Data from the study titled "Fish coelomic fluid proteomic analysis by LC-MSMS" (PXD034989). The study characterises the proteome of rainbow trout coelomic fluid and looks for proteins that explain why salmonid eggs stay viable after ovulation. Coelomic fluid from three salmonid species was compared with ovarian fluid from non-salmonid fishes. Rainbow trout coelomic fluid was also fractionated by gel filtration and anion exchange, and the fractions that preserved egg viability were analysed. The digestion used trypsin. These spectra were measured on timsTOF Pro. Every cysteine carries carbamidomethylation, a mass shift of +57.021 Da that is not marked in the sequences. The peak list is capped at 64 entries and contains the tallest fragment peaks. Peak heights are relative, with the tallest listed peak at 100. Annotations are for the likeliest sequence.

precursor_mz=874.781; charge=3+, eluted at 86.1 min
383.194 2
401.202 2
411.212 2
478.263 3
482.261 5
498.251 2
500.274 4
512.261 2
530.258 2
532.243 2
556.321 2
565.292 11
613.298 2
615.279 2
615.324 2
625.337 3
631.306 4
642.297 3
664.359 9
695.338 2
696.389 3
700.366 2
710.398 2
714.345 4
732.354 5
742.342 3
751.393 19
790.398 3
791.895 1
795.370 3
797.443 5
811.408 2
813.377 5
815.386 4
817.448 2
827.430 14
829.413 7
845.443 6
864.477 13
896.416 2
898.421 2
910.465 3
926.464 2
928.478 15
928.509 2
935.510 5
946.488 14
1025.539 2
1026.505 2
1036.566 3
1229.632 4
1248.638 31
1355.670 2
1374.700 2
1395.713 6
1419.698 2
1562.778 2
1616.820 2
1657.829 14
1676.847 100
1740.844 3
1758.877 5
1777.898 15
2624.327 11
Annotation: 478.263 -> y4 | 565.292 -> y5 | 664.359 -> y6 | 751.393 -> y7 | 864.477 -> y8 | 935.510 -> y9 | 1036.566 -> y10 | 1248.638 -> y12 | 1395.713 -> y13 | 790.398 -> y15(2+) | 1676.847 -> y16 | 1777.898 -> y17 | 401.202 -> b4 | 500.274 -> b5 | 631.306 -> b6 | 732.354 -> b7 | 845.443 -> b8 | 946.488 -> b9 | 1374.700 -> b13 | 1758.877 -> b17 | 1562.778 -> y15-NH3 | 383.194 -> b4-H2O | 482.261 -> b5-H2O | 613.298 -> b6-H2O | 714.345 -> b7-H2O | 827.430 -> b8-H2O | 928.478 -> b9-H2O | 1025.539 -> b10-H2O | 1740.844 -> b17-H2O | 817.448 -> a8
Suggested sequence: VEATVMTLTPPSFPDTALSVSTTTR [firm, 99%]
PTMs: none | Theoretical neutral mass: 2621.3258 Da | Explained intensity: 74% | Backbone bonds with an ion: 16 of 24 | Observed mass: 2621.321 Da | Residues the ladder does not order: V1-T4, P11-S12, P14-D15, T22-R25